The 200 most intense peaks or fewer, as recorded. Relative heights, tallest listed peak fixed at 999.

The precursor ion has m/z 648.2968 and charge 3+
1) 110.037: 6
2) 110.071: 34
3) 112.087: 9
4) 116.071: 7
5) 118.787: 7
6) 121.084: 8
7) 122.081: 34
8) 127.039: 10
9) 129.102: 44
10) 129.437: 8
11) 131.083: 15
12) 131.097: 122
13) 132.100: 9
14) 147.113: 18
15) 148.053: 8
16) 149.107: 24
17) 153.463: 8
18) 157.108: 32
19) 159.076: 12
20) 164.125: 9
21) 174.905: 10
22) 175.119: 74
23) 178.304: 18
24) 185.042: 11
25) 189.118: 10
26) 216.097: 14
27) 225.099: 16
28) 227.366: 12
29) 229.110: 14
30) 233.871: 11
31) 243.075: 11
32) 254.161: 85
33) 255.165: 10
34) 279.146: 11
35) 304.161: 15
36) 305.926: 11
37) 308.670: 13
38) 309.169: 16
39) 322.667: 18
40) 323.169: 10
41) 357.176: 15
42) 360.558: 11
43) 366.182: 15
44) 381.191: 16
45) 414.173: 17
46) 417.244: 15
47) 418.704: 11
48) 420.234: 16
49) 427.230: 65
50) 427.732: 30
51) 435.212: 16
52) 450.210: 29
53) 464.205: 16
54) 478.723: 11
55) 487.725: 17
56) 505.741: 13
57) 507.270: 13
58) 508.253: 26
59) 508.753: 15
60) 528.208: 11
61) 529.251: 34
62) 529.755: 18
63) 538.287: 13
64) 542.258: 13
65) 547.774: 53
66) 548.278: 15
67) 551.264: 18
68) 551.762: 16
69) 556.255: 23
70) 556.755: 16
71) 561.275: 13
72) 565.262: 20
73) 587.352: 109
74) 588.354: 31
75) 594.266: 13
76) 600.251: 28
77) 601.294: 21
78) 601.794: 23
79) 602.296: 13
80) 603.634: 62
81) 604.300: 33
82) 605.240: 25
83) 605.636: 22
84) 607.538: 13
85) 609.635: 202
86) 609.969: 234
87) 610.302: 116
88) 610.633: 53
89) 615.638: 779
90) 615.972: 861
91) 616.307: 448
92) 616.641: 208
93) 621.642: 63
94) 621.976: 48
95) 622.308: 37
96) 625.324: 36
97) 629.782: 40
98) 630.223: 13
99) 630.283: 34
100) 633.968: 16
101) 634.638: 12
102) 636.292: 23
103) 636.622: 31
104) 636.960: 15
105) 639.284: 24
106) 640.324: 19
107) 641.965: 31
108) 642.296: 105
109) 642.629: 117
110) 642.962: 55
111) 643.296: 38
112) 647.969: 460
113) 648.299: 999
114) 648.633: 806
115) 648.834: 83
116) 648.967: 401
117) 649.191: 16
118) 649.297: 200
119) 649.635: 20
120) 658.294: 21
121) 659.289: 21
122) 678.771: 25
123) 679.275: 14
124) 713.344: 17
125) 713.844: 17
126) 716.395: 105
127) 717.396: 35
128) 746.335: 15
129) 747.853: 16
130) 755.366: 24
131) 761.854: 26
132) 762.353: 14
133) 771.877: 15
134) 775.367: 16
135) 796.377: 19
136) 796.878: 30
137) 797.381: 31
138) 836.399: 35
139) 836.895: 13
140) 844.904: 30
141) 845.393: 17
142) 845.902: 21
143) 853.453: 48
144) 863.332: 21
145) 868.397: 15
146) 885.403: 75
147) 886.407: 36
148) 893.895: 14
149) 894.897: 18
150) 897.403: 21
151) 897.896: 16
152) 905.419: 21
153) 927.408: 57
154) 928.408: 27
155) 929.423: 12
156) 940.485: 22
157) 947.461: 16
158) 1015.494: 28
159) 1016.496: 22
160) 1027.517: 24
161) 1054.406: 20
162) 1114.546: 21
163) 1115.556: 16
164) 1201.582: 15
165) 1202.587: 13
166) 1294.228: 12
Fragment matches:
y1 +R: 175.119
y2 +E: 304.161
y3 +I: 417.244
y5 +GL: 587.352
y6 +E: 716.395
y7 +H: 853.453
y7^2+: 427.230
y8 +S: 940.485
y9 +S: 1027.517
y10 +S: 1114.546
y11 +S: 1201.582
y11^2+: 601.294
y13^2+ +SH: 713.344
y16^2+ +PPS(+79.97): 893.895
b2 +RP: 254.161
b5 +PS(+79.97)S: 605.240
b12^2+: 678.771
y1-18: 157.108
y14-98^2+: 747.853
y15-98^2+: 796.377
y16-98^2+: 844.904
b4-98: 420.234
b5-98: 507.270
b6-98^2+: 322.667
b7-98^2+: 366.182
b9-98: 905.419
b11-98^2+: 565.262
b12-98^2+: 629.782
b13-98^2+: 658.294
parent-98^3+: 615.638
parent-18^3+: 642.296
parent^3+: 648.299
SH internal: 225.099
immonium H: 110.071
immonium R-17: 112.087
b2 isotope: 255.165
b6-98^2+ isotope: 323.169
y7^2+ isotope: 427.732
y5 isotope: 588.354
y11^2+ isotope: 601.794
y11^2+ 2nd isotope: 602.296
parent-98^3+ isotope: 615.972
parent-98^3+ 2nd isotope: 616.307
parent-98^3+ 3rd isotope: 616.641
b12-98^2+ isotope: 630.283
parent-18^3+ isotope: 642.629
parent-18^3+ 2nd isotope: 642.962
parent-18^3+ 3rd isotope: 643.296
parent^3+ isotope: 648.633
parent^3+ 2nd isotope: 648.967
parent^3+ 3rd isotope: 649.297
b12^2+ isotope: 679.275
y13^2+ isotope: 713.844
y6 isotope: 717.396
y15-98^2+ isotope: 796.878
y15-98^2+ 2nd isotope: 797.381
y16-98^2+ isotope: 845.393
y16-98^2+ 2nd isotope: 845.902
y10 isotope: 1115.556
y11 isotope: 1202.587
What it could be:
1. RPPS(+79.97)SHSSSSHEGLIER (strong, 85%)
2. RPPSS(+79.97)HSSSSHEGLIER (very weak, 15%)
Same sequence; the site is what is uncertain.
Monoisotopic mass: 1941.8694 Da | Intensity explained: 66% | Bond coverage: 14 of 16 | Neutral mass: 1941.869 Da | Residues whose order the peaks leave open: P3-S4, G13-L14

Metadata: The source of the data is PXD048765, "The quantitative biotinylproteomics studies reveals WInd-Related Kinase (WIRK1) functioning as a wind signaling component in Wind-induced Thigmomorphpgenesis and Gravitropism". The sample was sourced from Arabidopsis thaliana. The sample: material: aerial parts; treatment: wind 4 m/s for 5 min; genotype: MKK1-TurboID transgenic. Analysis was carried out on Orbitrap Fusion Lumos.